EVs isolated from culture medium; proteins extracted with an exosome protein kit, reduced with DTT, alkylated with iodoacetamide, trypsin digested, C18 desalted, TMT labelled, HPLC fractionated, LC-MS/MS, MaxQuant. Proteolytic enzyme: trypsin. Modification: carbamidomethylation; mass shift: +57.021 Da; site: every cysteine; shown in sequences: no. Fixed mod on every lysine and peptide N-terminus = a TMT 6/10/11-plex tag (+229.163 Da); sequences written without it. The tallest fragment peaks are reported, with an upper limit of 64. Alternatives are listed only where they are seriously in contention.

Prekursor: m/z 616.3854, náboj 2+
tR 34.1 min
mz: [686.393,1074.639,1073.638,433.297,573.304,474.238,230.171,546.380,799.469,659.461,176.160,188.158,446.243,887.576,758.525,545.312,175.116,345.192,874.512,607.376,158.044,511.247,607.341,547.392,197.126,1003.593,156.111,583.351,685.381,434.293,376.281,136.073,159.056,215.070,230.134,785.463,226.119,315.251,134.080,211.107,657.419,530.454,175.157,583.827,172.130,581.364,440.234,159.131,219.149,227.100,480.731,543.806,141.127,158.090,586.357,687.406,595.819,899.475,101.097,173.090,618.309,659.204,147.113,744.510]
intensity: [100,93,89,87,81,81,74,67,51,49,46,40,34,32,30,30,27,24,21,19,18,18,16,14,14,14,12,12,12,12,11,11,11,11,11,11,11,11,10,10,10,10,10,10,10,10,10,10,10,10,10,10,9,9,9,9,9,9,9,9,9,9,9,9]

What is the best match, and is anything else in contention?
DEVILGK
Certainty: confident, 99%
Runners-up: -

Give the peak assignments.
b4 (686.393); y2 (433.297); b3 (573.304); b2 (474.238); intact tag (230.171); y3 (546.380); b5 (799.469); y4 (659.461); a2 (446.243); y6 (887.576); y5 (758.525); a3 (545.312); b1 (345.192); parent-H2O²⁺ (607.376); y1 (376.281)

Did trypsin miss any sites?
No missed cleavages.

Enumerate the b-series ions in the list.
b1, b2, b3, b4 and b5.

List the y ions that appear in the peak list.
y1, y2, y3, y4, y5 and y6.